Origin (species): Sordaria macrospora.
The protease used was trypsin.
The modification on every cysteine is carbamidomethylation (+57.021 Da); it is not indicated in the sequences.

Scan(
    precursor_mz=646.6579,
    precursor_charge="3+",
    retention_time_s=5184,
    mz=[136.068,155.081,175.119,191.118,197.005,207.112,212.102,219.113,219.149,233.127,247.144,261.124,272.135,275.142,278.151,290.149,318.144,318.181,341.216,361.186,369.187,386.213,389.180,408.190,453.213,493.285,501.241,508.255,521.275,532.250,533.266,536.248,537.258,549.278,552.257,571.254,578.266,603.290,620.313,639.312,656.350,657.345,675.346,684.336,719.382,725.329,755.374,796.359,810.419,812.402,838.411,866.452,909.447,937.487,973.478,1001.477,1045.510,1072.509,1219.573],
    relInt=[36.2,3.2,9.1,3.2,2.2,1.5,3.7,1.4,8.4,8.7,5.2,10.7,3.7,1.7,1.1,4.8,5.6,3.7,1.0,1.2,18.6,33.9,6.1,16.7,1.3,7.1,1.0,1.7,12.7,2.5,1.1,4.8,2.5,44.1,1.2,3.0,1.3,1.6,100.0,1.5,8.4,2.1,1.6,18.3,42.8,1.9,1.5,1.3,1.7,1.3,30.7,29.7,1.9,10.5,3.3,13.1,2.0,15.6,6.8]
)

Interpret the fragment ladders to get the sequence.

Precursor m/z 646.6579 at 3+ works out to 1936.952 Da neutral mass.

With water plus a proton (19.018) as the starting point, the y ladder from the C-terminus reads:
y1 175.119: +156.101 = R
y3 386.213: +211.094 = a mass that would fit N + P
y4 549.278: +163.065 = Y
y5 620.313: +71.035 = A
y6 719.382: +99.069 = V
y7 866.452: +147.070 = F
y8 937.487: +71.035 = A
Last y -> MH+ (whole peptide): 1000.47 = a stretch of undetermined residues

b series read N-terminus first; origin at a proton (1.007):
b2 261.124: +260.117 = a mass that would fit L/I + M(+15.99), or P + Y
b3 408.190: +147.066 = F
b4 521.275: +113.085 = L/I
b5 684.336: +163.061 = Y
b7 838.411: +154.075 = a mass that would fit G + P
b8 1001.477: +163.066 = Y
b9 1072.509: +71.032 = A
b10 1219.573: +147.064 = F

What the steps support is {260.117}FLY{154.075}YAFVAY{211.094}R; they leave the rest open. Read L as L or I.

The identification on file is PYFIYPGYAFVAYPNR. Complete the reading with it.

PY accounts for the 260.117 gap (calc. 260.116).
PG accounts for the 154.075 gap (calc. 154.074).
PN accounts for the 211.094 gap (calc. 211.096).
The peptide's calculated mass is 1936.951 Da.

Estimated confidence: 0.99
Ions assigned:
  620.313 y5
  549.278 y4
  719.382 y6
  386.213 y3
  838.411 b7
  866.452 y7
  369.187 y3-NH3
  684.336 b5
  408.190 b3
  1072.509 b9
  1001.477 b8
  521.275 b4
  261.124 b2
  937.487 y8
  175.119 y1
  233.127 a2
  219.149 internal-FV-CO
  1219.573 b10
  389.180 internal-PGYA
  318.144 internal-YPG
  247.144 internal-FV
  536.248 internal-PGYAF
  212.102 internal-PN
  272.135 y2-NH3
  318.181 internal-AFV
  973.478 a8
  155.081 internal-PG
  191.118 internal-AF-CO
  532.250 y4-NH3
  275.142 y4++
  810.419 a7
  603.290 y5-NH3
  219.113 internal-AF